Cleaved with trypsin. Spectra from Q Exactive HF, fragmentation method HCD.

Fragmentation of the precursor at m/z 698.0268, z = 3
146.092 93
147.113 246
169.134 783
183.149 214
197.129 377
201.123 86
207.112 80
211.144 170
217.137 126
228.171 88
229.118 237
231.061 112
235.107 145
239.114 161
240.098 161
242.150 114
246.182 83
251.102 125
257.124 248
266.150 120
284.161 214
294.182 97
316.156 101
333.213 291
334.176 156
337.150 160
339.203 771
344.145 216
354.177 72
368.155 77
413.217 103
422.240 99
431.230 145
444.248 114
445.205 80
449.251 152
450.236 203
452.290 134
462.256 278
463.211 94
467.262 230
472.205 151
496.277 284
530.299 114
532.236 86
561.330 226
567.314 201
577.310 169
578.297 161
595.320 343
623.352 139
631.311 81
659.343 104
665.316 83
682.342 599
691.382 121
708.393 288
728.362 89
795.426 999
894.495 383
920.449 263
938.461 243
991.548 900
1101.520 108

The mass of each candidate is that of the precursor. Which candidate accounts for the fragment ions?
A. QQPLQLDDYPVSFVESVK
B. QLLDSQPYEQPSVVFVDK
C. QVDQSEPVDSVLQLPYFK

Option A. Matches among the b and y ions: 15 for A, 2 for B and 3 for C.

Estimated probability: 99%
Fragment matches: 147.11 = y1; 169.13 = internal PV-CO; 183.15 = internal PL-CO; 197.13 = internal PV; 201.12 = internal LD-CO; 207.11 = internal SF-CO; 211.14 = internal PL; 228.17 = y2-H2O; 229.12 = internal LD; 231.06 = internal DD; 235.11 = internal SF; 239.11 = b2-H2O; 240.10 = b2-NH3; 242.15 = internal LQ; 246.18 = y2; 257.12 = b2; 266.15 = internal PVS-H2O; 284.16 = internal PVS; 333.21 = y3; 334.18 = internal VSF; 337.15 = b3-NH3; 339.20 = internal QPL; 344.15 = internal LDD; 354.18 = b3; 431.23 = internal PVSF; 444.25 = y4-H2O; 449.25 = b4-H2O; 450.24 = b4-NH3; 452.29 = internal PLQL; 462.26 = y4; 467.26 = b4; 472.21 = internal QLDD; 496.28 = y9^2+; 530.30 = internal PVSFV; 561.33 = y5; 567.31 = internal PLQLD; 577.31 = b5-H2O; 578.30 = b5-NH3; 595.32 = b5; 659.34 = internal PVSFVE; 682.34 = internal PLQLDD; 691.38 = b6-NH3; 795.43 = y7; 894.50 = y8; 920.45 = b8-H2O; 938.46 = b8; 991.55 = y9; 1101.52 = b9